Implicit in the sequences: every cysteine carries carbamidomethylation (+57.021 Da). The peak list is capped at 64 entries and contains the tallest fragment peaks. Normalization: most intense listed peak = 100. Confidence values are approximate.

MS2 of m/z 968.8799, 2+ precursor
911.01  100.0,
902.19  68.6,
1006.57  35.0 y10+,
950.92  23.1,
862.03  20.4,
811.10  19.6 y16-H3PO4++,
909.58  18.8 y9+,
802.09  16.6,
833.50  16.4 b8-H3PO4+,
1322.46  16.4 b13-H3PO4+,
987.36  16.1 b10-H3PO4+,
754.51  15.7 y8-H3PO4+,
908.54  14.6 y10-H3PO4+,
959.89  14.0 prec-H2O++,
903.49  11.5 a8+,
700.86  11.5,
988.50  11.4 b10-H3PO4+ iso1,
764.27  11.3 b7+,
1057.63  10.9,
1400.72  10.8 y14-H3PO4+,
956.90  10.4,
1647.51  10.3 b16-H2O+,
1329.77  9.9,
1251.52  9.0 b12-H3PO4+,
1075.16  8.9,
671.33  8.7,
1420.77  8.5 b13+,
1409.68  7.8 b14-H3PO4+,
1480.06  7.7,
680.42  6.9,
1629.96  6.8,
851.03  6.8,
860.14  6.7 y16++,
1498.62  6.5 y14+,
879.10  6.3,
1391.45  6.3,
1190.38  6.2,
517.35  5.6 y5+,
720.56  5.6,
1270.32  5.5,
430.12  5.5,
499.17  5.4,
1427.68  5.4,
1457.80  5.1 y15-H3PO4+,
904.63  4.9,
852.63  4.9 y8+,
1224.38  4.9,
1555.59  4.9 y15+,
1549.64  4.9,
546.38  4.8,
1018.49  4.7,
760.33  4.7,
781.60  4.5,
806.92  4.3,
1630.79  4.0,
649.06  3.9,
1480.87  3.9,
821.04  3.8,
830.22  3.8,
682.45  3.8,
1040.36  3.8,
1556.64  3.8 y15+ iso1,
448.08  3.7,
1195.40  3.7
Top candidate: AM(+15.99)YGPLDS(+79.97)PGPS(+79.97)ASGTPR (prob. 0.60) / AM(+15.99)YGPLDS(+79.97)PGPSASGT(+79.97)PR (prob. 0.25) / AM(+15.99)YGPLDS(+79.97)PGPSAS(+79.97)GTPR (prob. 0.10)
Too few site-determining ions to place the modification firmly.
Observed mass: 1935.745 Da

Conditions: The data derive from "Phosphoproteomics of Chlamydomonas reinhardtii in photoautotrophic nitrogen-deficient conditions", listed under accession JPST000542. Experimental condition: organism: Chlamydomonas reinhardtii; material: cells; genotype: tar1-1 mutant; medium: photoautotrophic, nitrogen-deficient, air with 5% CO2. The peptides come from proteins digested with trypsin. Mass spectrometer used: LTQ Orbitrap. Low-resolution MS/MS; allow 0.5 m/z on fragment masses.